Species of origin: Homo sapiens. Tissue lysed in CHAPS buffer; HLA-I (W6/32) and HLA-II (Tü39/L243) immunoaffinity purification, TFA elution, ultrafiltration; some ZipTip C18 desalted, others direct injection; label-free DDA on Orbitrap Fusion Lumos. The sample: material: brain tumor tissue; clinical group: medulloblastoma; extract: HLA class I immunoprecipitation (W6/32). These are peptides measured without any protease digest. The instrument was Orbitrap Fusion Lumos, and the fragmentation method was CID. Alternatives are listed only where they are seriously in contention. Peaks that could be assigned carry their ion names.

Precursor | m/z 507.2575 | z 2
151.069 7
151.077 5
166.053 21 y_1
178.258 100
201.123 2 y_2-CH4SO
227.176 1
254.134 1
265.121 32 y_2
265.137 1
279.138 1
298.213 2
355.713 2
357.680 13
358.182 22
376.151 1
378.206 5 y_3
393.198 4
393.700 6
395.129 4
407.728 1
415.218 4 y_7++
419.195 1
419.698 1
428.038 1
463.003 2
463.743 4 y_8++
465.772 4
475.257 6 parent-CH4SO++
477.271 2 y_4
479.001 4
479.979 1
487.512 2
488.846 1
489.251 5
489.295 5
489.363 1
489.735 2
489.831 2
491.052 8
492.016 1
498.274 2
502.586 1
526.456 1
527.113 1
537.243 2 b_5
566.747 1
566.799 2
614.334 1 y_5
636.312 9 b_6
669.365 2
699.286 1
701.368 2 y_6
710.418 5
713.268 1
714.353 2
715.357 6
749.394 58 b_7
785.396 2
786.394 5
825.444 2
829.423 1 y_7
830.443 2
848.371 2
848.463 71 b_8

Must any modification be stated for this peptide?
Yes, it bears oxidation on M9.

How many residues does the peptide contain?
The peptide is 9 residues long.

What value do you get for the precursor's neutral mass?
First m/z − 1.00728, then × 2: 1012.500 Da.

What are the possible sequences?
SPQSHVLVM[Oxidation]
ID confidence: 99%

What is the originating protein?
Sodium/potassium-transporting ATPase subunit alpha-2 (ATP1A2, P50993), residues 496 to 504.

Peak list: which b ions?
b5, b6, b7 and b8.

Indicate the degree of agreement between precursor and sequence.
A theoretical m/z of 507.2579 puts the error at -0.7 ppm.